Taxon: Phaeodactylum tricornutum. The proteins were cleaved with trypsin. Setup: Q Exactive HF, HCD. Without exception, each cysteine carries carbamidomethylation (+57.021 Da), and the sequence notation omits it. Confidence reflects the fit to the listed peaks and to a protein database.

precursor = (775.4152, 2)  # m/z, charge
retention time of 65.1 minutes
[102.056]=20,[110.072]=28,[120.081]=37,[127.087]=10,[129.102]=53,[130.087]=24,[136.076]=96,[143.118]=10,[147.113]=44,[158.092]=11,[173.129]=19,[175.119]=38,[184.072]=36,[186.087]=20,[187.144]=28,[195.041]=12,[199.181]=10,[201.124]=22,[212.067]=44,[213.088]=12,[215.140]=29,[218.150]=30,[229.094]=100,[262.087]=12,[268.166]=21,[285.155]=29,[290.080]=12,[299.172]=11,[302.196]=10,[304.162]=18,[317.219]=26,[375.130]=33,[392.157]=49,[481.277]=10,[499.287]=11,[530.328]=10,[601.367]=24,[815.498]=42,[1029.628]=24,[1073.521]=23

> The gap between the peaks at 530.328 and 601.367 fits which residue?
Measured gap 71.039 versus residue mass 71.037: a match to alanine (A).

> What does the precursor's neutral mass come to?
It comes to 1548.816 Da, via (m/z − 1.00728) × 2.

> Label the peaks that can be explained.
mz,ion
147.113,y1 +K
218.150,y2 +A
317.219,y3 +V
530.328,y5 +NV
601.367,y6 +A
815.498,y8 +TI
1029.628,y10 +TI
229.094,b2 +NN
392.157,b3 +Y
129.102,y1-H2O
130.087,y1-NH3
201.124,y2-NH3
212.067,b2-NH3
375.130,b3-NH3
158.092,int. AN-CO
186.087,int. AN
187.144,int. TI-CO
215.140,int. TI
285.155,int. ANV
299.172,int. IAN
102.056,immonium E
136.076,immonium Y

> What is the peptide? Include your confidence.
NNYETITIANVVAK
Chance of being right: 0.99